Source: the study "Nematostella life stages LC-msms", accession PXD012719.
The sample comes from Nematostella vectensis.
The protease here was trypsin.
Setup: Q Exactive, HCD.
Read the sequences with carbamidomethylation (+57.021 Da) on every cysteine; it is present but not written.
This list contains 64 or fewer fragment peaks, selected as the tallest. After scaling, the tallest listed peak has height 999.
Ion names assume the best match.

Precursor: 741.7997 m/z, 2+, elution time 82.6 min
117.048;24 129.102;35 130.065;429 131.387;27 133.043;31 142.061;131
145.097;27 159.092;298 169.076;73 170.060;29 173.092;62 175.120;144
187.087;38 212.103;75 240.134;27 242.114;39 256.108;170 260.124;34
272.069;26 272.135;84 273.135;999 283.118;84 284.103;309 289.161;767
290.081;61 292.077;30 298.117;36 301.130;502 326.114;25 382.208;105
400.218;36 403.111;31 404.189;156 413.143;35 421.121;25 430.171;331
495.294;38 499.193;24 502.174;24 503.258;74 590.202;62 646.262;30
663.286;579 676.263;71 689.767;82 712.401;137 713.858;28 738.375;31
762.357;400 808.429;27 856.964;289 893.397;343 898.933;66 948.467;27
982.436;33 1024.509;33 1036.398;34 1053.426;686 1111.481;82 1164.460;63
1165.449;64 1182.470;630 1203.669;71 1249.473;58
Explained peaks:
imm(C(cam)) 133.043
imm(W) 159.092
y1 175.120
int(EC-H2O) 272.069
y2-NH3 272.135
a2 273.135
b2-H2O 283.118
b2-NH3 284.103
y2 289.161
int(EC) 290.081
int(CM) 292.077
b2 301.130
int(ECM-H2O) 403.111
y3 404.189
b3-NH3 413.143
int(ECM) 421.121
b3 430.171
y4 503.258
b4 590.202
y5-NH3 646.262
y5 663.286
y10-NH3^2 676.263
y6 762.357
y7 893.397
y8-NH3 1036.398
y8 1053.426
y9-H2O 1164.460
y9-NH3 1165.449
y9 1182.470
Proposed sequence: NWECMVCVDNR, near certain
Modified residues: only the fixed ones
Precursor error: -0.1 ppm
Cleavages seen: 9 of 10
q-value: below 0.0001